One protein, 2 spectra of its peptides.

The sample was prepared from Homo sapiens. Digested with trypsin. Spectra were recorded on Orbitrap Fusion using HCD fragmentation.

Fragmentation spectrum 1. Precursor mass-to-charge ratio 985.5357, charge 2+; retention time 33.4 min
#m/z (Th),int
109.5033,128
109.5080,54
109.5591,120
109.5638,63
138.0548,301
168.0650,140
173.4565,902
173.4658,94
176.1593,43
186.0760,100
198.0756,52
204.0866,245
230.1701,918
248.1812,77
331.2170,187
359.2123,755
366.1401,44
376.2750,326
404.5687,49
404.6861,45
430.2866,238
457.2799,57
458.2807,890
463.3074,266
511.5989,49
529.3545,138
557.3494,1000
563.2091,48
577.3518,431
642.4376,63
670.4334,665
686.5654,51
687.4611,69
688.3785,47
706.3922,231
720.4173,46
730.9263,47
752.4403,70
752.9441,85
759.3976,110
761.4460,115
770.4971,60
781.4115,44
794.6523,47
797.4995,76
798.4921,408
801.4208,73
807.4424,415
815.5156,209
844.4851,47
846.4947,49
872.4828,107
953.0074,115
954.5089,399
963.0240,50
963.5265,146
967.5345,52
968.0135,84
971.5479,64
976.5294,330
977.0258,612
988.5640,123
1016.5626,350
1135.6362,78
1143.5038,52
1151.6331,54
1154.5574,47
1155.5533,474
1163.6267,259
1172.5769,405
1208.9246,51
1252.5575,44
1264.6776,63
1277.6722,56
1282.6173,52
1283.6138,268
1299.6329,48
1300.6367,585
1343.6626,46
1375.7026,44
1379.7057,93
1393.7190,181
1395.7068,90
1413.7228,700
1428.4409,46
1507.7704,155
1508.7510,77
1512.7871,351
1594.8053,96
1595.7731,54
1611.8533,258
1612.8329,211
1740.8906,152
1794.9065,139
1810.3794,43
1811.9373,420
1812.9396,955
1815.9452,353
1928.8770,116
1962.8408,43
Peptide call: [TMT6plex]-EVVLQW[Dioxidation]FTENSK[TMT6plex] (confidence 90%)
Ion assignments: 230.1701 is whole tag, 331.2170 is a1, 359.2123 is b1, 376.2750 is y1, 430.2866 is a2, 458.2807 is b2, 463.3074 is y2, 529.3545 is a3, 557.3494 is b3, 577.3518 is y3, 642.4376 is a4, 670.4334 is b4, 688.3785 is y4-H2O, 706.3922 is y4, 770.4971 is a5, 798.4921 is b5, 807.4424 is y5, 954.5089 is y6, 976.5294 is precursor-H2O^2, 977.0258 is precursor-NH3^2, 988.5640 is a6, 1016.5626 is b6, 1135.6362 is a7, 1154.5574 is y7-H2O, 1155.5533 is y7-NH3, 1163.6267 is b7, 1172.5769 is y7, 1264.6776 is b8, 1282.6173 is y8-H2O, 1283.6138 is y8-NH3, 1300.6367 is y8, 1375.7026 is b9-H2O, 1393.7190 is b9, 1395.7068 is y9-H2O, 1413.7228 is y9, 1507.7704 is b10, 1512.7871 is y10, 1594.8053 is b11, 1611.8533 is y11

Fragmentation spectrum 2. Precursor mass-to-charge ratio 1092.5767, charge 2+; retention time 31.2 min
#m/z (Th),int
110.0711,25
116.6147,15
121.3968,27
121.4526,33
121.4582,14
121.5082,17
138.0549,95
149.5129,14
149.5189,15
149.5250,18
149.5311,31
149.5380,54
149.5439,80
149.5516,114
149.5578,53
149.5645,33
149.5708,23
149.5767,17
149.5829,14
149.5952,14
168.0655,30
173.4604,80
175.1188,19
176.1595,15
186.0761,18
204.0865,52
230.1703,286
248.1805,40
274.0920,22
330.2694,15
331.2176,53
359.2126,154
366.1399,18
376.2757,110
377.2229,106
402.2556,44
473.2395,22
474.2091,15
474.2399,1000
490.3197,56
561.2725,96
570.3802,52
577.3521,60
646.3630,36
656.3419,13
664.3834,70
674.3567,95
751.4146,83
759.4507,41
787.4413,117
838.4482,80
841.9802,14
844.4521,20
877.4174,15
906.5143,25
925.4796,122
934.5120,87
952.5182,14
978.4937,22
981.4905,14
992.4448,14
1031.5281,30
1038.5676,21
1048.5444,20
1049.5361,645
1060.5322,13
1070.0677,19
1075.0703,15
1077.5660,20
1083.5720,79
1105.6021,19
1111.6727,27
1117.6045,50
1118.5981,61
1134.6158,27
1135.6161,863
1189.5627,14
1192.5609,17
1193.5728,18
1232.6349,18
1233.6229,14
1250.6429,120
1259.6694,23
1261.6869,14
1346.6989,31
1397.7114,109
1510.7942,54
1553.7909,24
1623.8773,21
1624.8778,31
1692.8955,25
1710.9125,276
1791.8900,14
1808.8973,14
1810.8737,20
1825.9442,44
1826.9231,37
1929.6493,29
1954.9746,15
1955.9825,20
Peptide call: [TMT6plex]-EN[Deamidated]SLLFDPLSSSSSNK[TMT6plex] (confidence 99%)
Ion assignments: 230.1703 is whole tag, 331.2176 is a1, 359.2126 is b1, 376.2757 is y1, 473.2395 is int LFDP, 474.2399 is b2, 490.3197 is y2, 561.2725 is b3, 577.3521 is y3, 646.3630 is a4, 656.3419 is b4-H2O, 664.3834 is y4, 674.3567 is b4, 751.4146 is y5, 759.4507 is a5, 787.4413 is b5, 838.4482 is y6, 906.5143 is a6, 925.4796 is y7, 934.5120 is b6, 1031.5281 is b7-H2O, 1038.5676 is y8, 1049.5361 is b7, 1083.5720 is precursor-H2O^2, 1117.6045 is y9-H2O, 1118.5981 is y9-NH3, 1135.6161 is y9, 1232.6349 is y10-H2O, 1233.6229 is y10-NH3, 1250.6429 is y10, 1259.6694 is b9, 1346.6989 is b10, 1397.7114 is y11, 1510.7942 is y12, 1623.8773 is y13, 1624.8778 is y13+i, 1692.8955 is y14-H2O, 1710.9125 is y14, 1825.9442 is y15

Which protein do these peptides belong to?
Aminopeptidase N (ANPEP, P15144).

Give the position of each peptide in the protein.
ENSLLFDPLSSSSSNK (364-379), EVVLQWFTENSK (956-967).

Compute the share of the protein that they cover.
28 of 967 amino acid residues (3%).